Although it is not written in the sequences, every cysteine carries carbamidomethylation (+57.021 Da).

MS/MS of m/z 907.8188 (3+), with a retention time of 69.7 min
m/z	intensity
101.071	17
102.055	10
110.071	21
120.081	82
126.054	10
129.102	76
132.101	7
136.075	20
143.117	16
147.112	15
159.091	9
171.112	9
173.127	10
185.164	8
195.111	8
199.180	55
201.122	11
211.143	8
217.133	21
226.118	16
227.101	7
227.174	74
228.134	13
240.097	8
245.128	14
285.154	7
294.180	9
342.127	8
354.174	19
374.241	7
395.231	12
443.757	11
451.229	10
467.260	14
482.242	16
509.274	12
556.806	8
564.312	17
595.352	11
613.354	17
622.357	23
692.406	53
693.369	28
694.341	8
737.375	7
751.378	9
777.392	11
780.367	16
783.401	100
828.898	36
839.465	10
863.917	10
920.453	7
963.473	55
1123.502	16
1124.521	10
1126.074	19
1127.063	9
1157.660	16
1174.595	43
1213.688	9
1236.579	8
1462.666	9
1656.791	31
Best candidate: LLFPPQQLKPPPELCPEDINTFK, probability 0.99
Modifications: only the fixed ones | Monoisotopic mass: 2720.4248 Da | Precursor mass error: +3.6 ppm | Matched intensity: 76% | Backbone bonds with an ion: 15 of 22 | Neutral mass: 2720.435 Da
Labelled peaks: y20+++ 783.401 | imm. F 120.081 | y1-H2O 129.102 | b2 227.174 | a2 199.180 | y8 963.473 | internal PPQQLK 692.406 | y20++ 1174.595 | y14++ 828.898 | y14 1656.791 | y5 622.357 | internal FP-CO 217.133 | internal PQQ 354.174 | y19++ 1126.074 | imm. Q 101.071 | internal PPQQL 564.312 | y13++ 780.367 | y9 1123.502 | y8++ 482.242 | internal PQ 226.118 | y1 147.112 | internal FP 245.128 | internal PQQL 467.260 | internal IN 228.134 | y4 509.274 | y3 395.231 | internal PQQLK 595.352 | internal PPQQ 451.229 | imm. E 102.055 | y2 294.180 | y12 1462.666 | y10 1236.579 | internal PP 195.111 | internal PED 342.127 | internal PE 227.101 | b3 374.241 | y6 737.375

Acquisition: Source species: Homo sapiens. The sample: material: ejaculated spermatozoa. Note that fragmentation was by HCD.